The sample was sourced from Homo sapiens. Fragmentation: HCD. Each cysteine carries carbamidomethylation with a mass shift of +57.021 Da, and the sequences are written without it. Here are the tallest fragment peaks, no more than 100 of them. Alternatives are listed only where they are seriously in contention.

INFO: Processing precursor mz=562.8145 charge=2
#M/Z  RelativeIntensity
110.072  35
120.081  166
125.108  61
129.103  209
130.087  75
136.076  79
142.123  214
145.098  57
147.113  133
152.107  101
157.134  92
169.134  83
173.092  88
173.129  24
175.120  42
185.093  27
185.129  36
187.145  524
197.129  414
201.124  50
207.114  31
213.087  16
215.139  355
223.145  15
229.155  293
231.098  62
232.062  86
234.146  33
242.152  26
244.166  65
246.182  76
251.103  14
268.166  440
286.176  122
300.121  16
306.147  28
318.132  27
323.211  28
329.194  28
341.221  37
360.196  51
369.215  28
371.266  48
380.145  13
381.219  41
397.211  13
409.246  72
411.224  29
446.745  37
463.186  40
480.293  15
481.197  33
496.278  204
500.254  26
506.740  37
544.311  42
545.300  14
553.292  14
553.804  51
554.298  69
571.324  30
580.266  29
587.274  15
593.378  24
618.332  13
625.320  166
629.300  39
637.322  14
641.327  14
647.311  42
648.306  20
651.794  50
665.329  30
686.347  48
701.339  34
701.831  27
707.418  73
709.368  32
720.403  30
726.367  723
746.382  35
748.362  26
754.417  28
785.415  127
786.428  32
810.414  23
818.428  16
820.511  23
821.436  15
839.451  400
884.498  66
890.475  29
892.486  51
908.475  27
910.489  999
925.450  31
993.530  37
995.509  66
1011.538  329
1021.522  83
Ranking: {"LTALTESYVK": "99%"}
Modified residues: none
Calculated monoisotopic mass: 1123.6125 Da
Protein: Ciliary neurotrophic factor (CNTF, P26441)
Taxon: Homo sapiens
Observed mass: 1123.614 Da
Order not fixed by the main ion series: none
Fragment matches: 147.11 = y(1) +K; 246.18 = y(2) +V; 409.25 = y(3) +Y; 496.28 = y(4) +S; 625.32 = y(5) +E; 726.37 = y(6) +T; 839.45 = y(7) +L; 910.49 = y(8) +A; 1011.54 = y(9) +T; 215.14 = b(2) +LT; 286.18 = b(3) +A; 129.10 = y(1)-H2O; 130.09 = y(1)-NH3; 229.16 = y(2)-NH3; 821.44 = y(7)-H2O; 411.22 = y(7)-H2O^2; 892.49 = y(8)-H2O; 446.75 = y(8)-H2O^2; 993.53 = y(9)-H2O; 197.13 = b(2)-H2O; 268.17 = b(3)-H2O; 187.15 = a(2); 553.80 = p-H2O^2; 554.30 = p-NH3^2; 145.10 = internal TA-CO; 157.13 = internal AL-CO; 173.09 = internal TA; 185.13 = internal AL; 213.09 = internal TE-H2O; 231.10 = internal TE; 251.10 = internal SY; 300.12 = internal TES-H2O; 318.13 = internal TES; 380.15 = internal ESY; 481.20 = internal TESY; 136.08 = imm(Y)